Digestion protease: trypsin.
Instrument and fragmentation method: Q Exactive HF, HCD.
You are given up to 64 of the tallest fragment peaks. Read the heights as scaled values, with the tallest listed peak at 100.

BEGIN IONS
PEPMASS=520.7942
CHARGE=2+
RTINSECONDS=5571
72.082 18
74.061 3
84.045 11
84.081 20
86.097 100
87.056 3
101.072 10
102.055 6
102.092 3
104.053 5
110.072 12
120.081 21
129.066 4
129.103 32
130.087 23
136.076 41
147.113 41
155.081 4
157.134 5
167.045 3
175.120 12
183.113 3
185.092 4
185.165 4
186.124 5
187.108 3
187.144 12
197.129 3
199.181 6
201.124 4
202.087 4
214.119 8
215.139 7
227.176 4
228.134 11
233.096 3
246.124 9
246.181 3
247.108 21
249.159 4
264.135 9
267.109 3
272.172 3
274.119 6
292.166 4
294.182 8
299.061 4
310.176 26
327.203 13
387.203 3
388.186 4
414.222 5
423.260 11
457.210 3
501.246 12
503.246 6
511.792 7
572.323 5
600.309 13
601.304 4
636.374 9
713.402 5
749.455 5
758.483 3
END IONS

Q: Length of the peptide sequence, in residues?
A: Its length is 8 residues.

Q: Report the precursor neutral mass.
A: First m/z − 1.00728, then × 2: 1039.574 Da.

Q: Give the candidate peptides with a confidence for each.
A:
* QYLNVLYK, 0.98

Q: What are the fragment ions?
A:
86.097 immonium L/I
147.113 y1
136.076 immonium Y
129.103 y1-H2O
310.176 y2
130.087 y1-NH3
84.081 immonium K-NH3
72.082 immonium V
600.309 b5-H2O
327.203 int. LNV
501.246 b4-H2O
84.045 immonium Q-NH3
228.134 int. LN
423.260 y3
101.072 a1
264.135 a2
636.374 y5
214.119 int. NV
511.792 parent-H2O²⁺
274.119 b2-H2O
749.455 y6
713.402 b6-H2O
186.124 int. NV-CO
388.186 b3-NH3
292.166 y2-H2O
601.304 b5-NH3
387.203 b3-H2O
87.056 immonium N

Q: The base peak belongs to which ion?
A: The ion immonium L/I gives the peak at m/z 86.097; it corresponds to the immonium ion of leucine or isoleucine.

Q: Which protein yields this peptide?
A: Prolyl carboxy peptidase like protein 5 (pcp-5, P34676, Caenorhabditis elegans), residues 248 to 255.